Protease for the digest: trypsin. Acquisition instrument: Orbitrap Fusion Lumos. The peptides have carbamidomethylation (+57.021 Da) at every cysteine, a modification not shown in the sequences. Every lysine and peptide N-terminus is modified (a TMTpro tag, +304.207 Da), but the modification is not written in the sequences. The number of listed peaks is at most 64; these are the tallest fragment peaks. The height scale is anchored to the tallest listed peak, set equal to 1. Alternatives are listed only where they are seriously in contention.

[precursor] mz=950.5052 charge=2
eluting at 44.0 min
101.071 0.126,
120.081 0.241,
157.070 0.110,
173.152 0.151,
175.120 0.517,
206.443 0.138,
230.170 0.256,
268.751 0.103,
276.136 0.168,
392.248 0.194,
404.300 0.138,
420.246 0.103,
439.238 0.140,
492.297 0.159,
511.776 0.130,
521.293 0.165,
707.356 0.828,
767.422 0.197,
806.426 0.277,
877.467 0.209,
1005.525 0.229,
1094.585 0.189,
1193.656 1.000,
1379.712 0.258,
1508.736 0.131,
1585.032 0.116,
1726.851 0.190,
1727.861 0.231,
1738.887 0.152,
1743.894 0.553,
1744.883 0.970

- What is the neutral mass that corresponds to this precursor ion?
  The calculation (m/z − 1.00728) × 2 returns 1898.996 Da.

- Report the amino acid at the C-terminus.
  It is arginine (R).

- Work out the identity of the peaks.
  - y1, 175.120
- y4, 492.297
- y6, 767.422
- y9, 1094.585
- y10, 1193.656
- y12, 1379.712
- y13, 1508.736
- b1, 392.248
- b2, 521.293
- b4, 707.356
- b5, 806.426
- b6, 877.467
- b7, 1005.525
- int. QF, 276.136
- imm Q, 101.071
- imm F, 120.081

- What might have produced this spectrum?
  SEADVAQQFQFAVR
Certainty: 99%
Also possible: n/a

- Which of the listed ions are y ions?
  y1, y4, y6, y9, y10, y12 and y13.

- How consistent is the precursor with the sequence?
  The theoretical m/z is 950.4978, which gives an error of +7.7 ppm.